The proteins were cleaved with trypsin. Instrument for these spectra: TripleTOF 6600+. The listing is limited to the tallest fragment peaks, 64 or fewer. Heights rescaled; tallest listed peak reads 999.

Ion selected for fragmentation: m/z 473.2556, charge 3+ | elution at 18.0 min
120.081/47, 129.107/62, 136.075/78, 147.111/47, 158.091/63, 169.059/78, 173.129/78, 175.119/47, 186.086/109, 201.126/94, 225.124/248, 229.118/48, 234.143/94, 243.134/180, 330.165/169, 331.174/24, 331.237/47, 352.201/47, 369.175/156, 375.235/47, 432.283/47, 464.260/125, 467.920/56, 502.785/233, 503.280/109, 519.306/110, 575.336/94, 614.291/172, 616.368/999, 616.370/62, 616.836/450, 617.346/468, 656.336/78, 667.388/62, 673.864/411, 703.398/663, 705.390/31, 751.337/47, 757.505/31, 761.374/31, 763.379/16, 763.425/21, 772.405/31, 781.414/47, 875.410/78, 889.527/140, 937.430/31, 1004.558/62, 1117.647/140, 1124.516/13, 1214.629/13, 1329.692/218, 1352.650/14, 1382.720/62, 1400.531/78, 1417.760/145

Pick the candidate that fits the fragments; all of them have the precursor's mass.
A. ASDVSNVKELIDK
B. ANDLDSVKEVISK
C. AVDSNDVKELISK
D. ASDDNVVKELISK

B

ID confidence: secure, 99%
Fragment assignments: {"147.111": "y1", "158.091": "a2", "169.059": "b2-17", "186.086": "b2", "234.143": "y2", "502.785": "y9^2", "575.336": "y5", "616.836": "y11^2", "673.864": "y12^2", "889.527": "y8", "1004.558": "y9", "1117.647": "y10", "1329.692": "y12-17"}